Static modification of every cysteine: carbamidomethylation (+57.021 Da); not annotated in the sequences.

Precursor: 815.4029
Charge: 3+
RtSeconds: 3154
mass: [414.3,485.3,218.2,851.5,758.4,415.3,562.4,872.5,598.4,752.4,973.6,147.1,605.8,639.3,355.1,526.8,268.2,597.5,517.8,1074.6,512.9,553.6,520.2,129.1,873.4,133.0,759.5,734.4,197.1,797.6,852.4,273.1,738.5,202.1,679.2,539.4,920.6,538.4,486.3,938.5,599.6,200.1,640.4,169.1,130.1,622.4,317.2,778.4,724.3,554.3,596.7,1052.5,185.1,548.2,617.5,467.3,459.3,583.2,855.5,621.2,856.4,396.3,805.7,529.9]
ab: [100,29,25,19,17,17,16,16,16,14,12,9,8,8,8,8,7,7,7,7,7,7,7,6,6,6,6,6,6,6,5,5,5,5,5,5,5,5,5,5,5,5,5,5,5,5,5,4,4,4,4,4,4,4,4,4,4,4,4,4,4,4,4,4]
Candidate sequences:
1) LTADHTIVSNASCTTNCLAPVAK | confident
Modified residues: only the fixed ones; Mass error: +1.4 ppm; Matched intensity: 73%; Backbone bonds with an ion: 18 of 22; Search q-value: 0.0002; Observed mass: 2443.187 Da; Stretches of unproven order: L1-H5
Annotated peaks: 414.3: y4, 485.3: y5, 218.2: y2, 851.5: b8, 758.4: y7, 415.3: y4 iso1, 562.4: b11^2+, 872.5: y8, 598.4: y6, 752.4: b7, 973.6: y9, 147.1: y1, 605.8: b12^2+, 639.3: b6, 526.8: b10^2+, 268.2: b3-H2O, 1074.6: y10, 129.1: y1-H2O, 873.4: y8 iso1, 759.5: y7 iso1, 734.4: b7-H2O, 197.1: b2-H2O, 797.6: y15^2+, 852.4: b8 iso1, 538.4: b5, 486.3: y5 iso1, 938.5: b9, 599.6: y6 iso1, 200.1: y2-H2O, 317.2: y3, 1052.5: b10, 855.5: y8-NH3, 396.3: y4-H2O

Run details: Species in the dataset: Rhizobium sp. Leaf68 and Sphingomonas sp. Leaf257. Cell pellets lysed in urea with sonication, reduced, alkylated, trypsin digested, C18 desalted; analysed by nanoUPLC on Orbitrap Fusion Tribrid, 3% ACN/0.1% FA resolubilization. Digestion of the proteins employed trypsin. Spectra were recorded on Orbitrap Fusion using HCD fragmentation. Fragment tolerance: 0.5 m/z.